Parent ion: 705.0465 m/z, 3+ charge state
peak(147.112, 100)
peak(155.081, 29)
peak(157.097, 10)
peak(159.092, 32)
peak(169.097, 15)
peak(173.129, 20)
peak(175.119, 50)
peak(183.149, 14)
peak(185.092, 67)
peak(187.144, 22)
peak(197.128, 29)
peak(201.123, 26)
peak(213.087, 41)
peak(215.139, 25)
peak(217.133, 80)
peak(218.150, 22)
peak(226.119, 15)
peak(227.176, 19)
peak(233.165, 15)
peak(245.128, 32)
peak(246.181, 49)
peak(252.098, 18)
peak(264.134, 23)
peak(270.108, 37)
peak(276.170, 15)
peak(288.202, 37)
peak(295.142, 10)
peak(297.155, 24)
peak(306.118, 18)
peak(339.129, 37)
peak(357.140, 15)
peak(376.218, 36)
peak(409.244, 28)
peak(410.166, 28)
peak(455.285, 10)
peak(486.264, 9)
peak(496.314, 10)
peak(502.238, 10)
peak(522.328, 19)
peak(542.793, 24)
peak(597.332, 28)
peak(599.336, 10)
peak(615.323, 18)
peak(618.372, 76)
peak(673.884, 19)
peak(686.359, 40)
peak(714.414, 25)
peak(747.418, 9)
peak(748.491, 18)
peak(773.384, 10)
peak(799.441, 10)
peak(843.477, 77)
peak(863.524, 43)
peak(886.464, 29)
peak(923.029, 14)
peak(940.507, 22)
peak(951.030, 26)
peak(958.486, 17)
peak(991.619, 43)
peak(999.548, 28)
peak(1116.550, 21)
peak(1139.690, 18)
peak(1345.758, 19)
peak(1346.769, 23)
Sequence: DPGSAPSLGDRVPYVIISAAK
Confidence: 0.90
PTMs: none
Formula: C94H153N25O30
Theoretical neutral mass: 2112.1215 Da
Error: -1.8 ppm
Intensity explained: 32%
Cleavages seen: 8 of 20
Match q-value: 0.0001
Source protein: DNA polymerase delta catalytic subunit (POLD1, P28340)
Protein positions: 911-931
Precursor neutral mass: 2112.118 Da
Fragment assignments:
peak(147.112, 100) <y1>
peak(155.081, 29) <?>
peak(157.097, 10) <?>
peak(159.092, 32) <?>
peak(169.097, 15) <?>
peak(173.129, 20) <?>
peak(175.119, 50) <?>
peak(183.149, 14) <?>
peak(185.092, 67) <a2>
peak(187.144, 22) <?>
peak(197.128, 29) <?>
peak(201.123, 26) <y2-NH3>
peak(213.087, 41) <b2>
peak(215.139, 25) <?>
peak(217.133, 80) <?>
peak(218.150, 22) <y2>
peak(226.119, 15) <?>
peak(227.176, 19) <?>
peak(233.165, 15) <?>
peak(245.128, 32) <?>
peak(246.181, 49) <?>
peak(252.098, 18) <b3-H2O>
peak(264.134, 23) <?>
peak(270.108, 37) <b3>
peak(276.170, 15) <?>
peak(288.202, 37) <?>
peak(295.142, 10) <?>
peak(297.155, 24) <?>
peak(306.118, 18) <?>
peak(339.129, 37) <b4-H2O>
peak(357.140, 15) <b4>
peak(376.218, 36) <y4>
peak(409.244, 28) <?>
peak(410.166, 28) <b5-H2O>
peak(455.285, 10) <?>
peak(486.264, 9) <?>
peak(496.314, 10) <?>
peak(502.238, 10) <?>
peak(522.328, 19) <?>
peak(542.793, 24) <?>
peak(597.332, 28) <?>
peak(599.336, 10) <?>
peak(615.323, 18) <?>
peak(618.372, 76) <?>
peak(673.884, 19) <?>
peak(686.359, 40) <?>
peak(714.414, 25) <?>
peak(747.418, 9) <?>
peak(748.491, 18) <?>
peak(773.384, 10) <?>
peak(799.441, 10) <?>
peak(843.477, 77) <y16++>
peak(863.524, 43) <?>
peak(886.464, 29) <?>
peak(923.029, 14) <?>
peak(940.507, 22) <?>
peak(951.030, 26) <y19++>
peak(958.486, 17) <?>
peak(991.619, 43) <?>
peak(999.548, 28) <y20++>
peak(1116.550, 21) <?>
peak(1139.690, 18) <?>
peak(1345.758, 19) <?>
peak(1346.769, 23) <?>

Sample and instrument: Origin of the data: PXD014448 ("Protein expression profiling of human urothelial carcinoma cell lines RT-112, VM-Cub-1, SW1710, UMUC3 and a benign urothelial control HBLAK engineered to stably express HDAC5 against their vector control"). Organism(s): Homo sapiens. Sample conditions: strain: VM-CUB-1; material: cultured cells; genotype: empty vector control; health: urothelial carcinoma; medium: DMEM GlutaMAX with 10% fetal calf serum. Protein cleavage by trypsin. Instrument and fragmentation method: Q Exactive, HCD.